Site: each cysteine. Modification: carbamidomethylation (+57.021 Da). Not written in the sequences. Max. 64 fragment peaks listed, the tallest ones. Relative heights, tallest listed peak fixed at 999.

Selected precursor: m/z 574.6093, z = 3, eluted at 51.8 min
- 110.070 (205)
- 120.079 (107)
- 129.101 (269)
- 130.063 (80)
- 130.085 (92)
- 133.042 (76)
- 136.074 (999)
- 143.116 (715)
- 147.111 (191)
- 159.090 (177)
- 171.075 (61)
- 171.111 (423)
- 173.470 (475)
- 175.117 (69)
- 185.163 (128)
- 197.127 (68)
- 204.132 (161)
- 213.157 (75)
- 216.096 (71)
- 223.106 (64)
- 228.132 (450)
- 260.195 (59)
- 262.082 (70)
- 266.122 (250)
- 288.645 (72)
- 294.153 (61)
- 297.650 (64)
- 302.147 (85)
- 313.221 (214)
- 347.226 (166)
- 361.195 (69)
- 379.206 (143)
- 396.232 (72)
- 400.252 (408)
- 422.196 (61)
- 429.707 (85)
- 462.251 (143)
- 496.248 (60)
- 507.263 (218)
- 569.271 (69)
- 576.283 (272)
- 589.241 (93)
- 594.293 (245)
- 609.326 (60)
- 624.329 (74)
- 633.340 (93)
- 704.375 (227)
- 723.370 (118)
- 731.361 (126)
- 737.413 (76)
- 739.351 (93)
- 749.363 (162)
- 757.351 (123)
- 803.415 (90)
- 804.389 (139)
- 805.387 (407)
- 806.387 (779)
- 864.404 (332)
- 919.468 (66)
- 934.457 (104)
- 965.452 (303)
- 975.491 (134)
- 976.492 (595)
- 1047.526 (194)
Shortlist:
* HQIQSYTCEIDSLK (secure)
Elemental formula: C73H116N20O26S
Share of listed intensity explained: 38%
Bonds covered: 11 of 13
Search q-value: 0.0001
Order not fixed by the main ion series: H1-Q2, E9-I10
Matched peaks:
m/z 147.111: y(1)
m/z 260.195: y(2)
m/z 347.226: y(3)
m/z 462.251: y(4)
m/z 704.375: y(6)
m/z 864.404: y(7)
m/z 965.452: y(8)
m/z 266.122: b(2)
m/z 379.206: b(3)
m/z 507.263: b(4)
m/z 594.293: b(5)
m/z 297.650: b(5)^2
m/z 757.351: b(6)
m/z 429.707: b(7)^2
m/z 129.101: y(1)-H2O
m/z 130.085: y(1)-NH3
m/z 361.195: b(3)-H2O
m/z 576.283: b(5)-H2O
m/z 288.645: b(5)-H2O^2
m/z 739.351: b(6)-H2O
m/z 110.070: imm(H)
m/z 133.042: imm(C(cam))
m/z 136.074: imm(Y)

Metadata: The material is from Labeo rohita. Sample conditions: material: intestine tissue; treatment: vehicle (PBS injection); time: 48 hours post infection. The enzyme used for digestion was trypsin. MS2 spectra: HCD, acquired on Orbitrap Fusion.